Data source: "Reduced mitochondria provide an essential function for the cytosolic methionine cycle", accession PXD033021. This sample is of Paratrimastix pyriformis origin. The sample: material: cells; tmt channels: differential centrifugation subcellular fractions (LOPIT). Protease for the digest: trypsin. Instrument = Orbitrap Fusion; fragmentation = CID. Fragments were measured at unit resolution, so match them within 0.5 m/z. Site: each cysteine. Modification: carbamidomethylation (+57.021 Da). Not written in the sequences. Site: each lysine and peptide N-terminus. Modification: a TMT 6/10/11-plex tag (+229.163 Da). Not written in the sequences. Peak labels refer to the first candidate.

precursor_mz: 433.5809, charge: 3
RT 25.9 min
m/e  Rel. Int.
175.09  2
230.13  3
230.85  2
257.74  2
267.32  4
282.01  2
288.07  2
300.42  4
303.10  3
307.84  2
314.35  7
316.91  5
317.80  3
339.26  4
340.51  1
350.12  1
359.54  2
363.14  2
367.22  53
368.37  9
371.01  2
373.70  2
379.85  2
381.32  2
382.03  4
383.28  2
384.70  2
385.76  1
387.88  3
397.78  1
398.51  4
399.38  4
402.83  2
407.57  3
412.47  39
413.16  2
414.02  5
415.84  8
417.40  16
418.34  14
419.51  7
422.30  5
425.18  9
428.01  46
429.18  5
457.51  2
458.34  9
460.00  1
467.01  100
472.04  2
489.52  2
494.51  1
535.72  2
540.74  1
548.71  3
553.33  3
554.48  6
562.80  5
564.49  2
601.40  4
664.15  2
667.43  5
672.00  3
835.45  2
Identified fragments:
175.09	y(1)
425.18	y(3)
553.33	y(4)
667.43	y(5)
467.01	y(8)²⁺
367.22	b(1)
316.91	b(4)²⁺
373.70	b(5)²⁺
562.80	b(8)²⁺
339.26	a(1)
428.01	p-H2O³⁺
368.37	b(1) M+1
Sequence: HPPANQHLR [99%]
Modified residues: only the fixed ones
Molecular formula: C54[13C]4H92N19[15N]O14
Monoisotopic mass: 1297.7206 Da
Explained intensity: 53%
Bond coverage: 5 of 8
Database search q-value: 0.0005
Taxon: Paratrimastix pyriformis